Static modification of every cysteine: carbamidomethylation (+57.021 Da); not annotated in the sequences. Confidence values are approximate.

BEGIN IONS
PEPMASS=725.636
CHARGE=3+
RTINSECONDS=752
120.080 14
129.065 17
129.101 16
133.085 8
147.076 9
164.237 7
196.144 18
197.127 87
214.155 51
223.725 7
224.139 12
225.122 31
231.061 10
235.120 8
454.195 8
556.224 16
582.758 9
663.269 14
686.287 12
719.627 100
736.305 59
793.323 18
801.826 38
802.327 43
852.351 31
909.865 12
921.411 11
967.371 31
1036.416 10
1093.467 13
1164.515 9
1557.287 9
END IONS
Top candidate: QIDDTMFCAGDKAGRDSCQ, 99%
Calculated monoisotopic mass: 2173.8827 Da | Explained intensity: 75% | Bonds covered: 10 of 18 | From protein: Kallikrein-5 (KLK5, Q9Y337) | Organism: Homo sapiens | Neutral mass: 2173.886 Da | Order taken from the database: Q1-I2, F7-C8, G10-D11, A13-C18
Explained peaks: 719.63 [precursor-H2O+++] | 736.31 [y13++] | 214.16 [a2] | 802.33 [y14++ 13C] | 801.83 [y14++] | 967.37 [y17++] | 225.12 [b2-NH3] | 852.35 [y15++] | 793.32 [y7] | 129.07 [y1-H2O] | 556.22 [b5-NH3] | 120.08 [F immonium] | 1093.47 [y10] | 224.14 [b2-H2O] | 909.87 [y16++] | 686.29 [b6-H2O] | 921.41 [y8] | 231.06 [DD internal] | 582.76 [y11++] | 1164.52 [y11] | 147.08 [y1] | 454.20 [b4-H2O]

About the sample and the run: The sample was taken from Homo sapiens. Ion dissociation was performed by HCD.